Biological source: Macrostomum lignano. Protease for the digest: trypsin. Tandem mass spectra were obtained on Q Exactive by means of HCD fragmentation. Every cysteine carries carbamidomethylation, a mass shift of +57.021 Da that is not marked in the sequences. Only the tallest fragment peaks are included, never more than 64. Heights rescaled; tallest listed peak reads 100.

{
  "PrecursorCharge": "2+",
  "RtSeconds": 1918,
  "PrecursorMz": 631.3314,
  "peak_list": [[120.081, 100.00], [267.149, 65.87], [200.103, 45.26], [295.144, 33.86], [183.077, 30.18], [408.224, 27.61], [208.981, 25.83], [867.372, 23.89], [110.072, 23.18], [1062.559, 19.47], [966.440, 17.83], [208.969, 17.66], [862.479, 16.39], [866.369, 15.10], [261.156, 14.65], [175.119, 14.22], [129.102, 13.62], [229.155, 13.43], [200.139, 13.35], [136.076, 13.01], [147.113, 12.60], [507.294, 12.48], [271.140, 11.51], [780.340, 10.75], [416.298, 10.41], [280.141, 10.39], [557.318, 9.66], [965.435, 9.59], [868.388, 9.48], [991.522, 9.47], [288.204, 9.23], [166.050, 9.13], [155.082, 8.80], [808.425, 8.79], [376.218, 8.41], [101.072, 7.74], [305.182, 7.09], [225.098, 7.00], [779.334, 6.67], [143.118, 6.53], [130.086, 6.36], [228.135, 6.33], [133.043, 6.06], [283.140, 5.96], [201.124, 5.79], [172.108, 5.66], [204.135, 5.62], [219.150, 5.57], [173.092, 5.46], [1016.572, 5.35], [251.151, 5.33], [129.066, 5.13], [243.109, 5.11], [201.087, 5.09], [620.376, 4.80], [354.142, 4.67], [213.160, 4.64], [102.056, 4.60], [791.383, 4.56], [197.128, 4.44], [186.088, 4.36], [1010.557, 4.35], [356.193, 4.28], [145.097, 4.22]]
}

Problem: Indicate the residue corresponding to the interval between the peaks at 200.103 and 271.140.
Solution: The observed gap, 71.037, agrees with the residue mass of alanine (A), 71.037.

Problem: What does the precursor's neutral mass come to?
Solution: 1260.648 Da, from (m/z − 1.00728) × 2.

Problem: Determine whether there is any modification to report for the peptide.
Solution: Negative.

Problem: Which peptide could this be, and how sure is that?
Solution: AQAEGGQIVFGGK (very strong)

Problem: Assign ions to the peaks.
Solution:
y1+: 147.11
y2+: 204.14
y3+: 261.16
y4+: 408.22
y5+: 507.29
y6+: 620.38
y9+: 862.48
y10+: 991.52
y11+: 1062.56
b2+: 200.10
b3+: 271.14
y1-H2O+: 129.10
y1-NH3+: 130.09
b2-NH3+: 183.08
a2+: 172.11
internal GGQ: 243.11
internal GGQI: 356.19
imm Q: 101.07
imm E: 102.06
imm F: 120.08
Looks chimeric with: FFVSGACDASAK [z=2] - b2+ 295.14, y3+ 305.18, y4+ 376.22, y8+ 779.33, y9+ 866.37, y10+ 965.44